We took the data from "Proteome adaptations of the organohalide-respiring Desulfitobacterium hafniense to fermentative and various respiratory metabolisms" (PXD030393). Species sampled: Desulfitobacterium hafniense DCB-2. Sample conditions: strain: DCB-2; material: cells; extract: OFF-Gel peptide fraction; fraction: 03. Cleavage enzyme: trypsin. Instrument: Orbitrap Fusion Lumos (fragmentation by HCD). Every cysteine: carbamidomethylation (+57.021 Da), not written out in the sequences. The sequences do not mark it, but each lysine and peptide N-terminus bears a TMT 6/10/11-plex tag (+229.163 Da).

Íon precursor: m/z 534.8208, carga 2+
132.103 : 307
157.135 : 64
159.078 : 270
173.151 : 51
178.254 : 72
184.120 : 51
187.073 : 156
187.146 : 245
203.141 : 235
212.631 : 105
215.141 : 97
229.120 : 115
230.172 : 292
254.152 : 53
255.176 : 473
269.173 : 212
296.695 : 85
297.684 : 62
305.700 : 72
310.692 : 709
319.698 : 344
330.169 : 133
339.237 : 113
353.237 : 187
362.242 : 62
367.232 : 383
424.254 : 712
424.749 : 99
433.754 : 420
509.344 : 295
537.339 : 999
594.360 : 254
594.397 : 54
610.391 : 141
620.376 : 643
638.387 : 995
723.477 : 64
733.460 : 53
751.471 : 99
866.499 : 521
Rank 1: HGLTIDAL, probability 0.99
Elemental formula: C45[13C]4H82N11[15N]O14
Bonds covered: 7 of 7
Measured neutral mass: 1067.627 Da
Peptide ends: one end was not made by the enzyme
Order not shown by the fragments: none
Peak assignments: 132.103: y1, 159.078: internal DA-28, 187.073: internal DA, 187.146: internal LT-28, 203.141: y2, 215.141: internal LT, 229.120: internal ID, 230.172: cleaved tag, 310.692: b4-18(2+), 319.698: b4(2+), 330.169: internal TID, 339.237: a1, 367.232: b1, 424.254: b2, 424.749: b6-18(2+), 433.754: b6(2+), 509.344: a3, 537.339: b3, 610.391: a4, 620.376: b4-18, 638.387: b4, 723.477: a5, 733.460: b5-18, 751.471: b5, 866.499: b6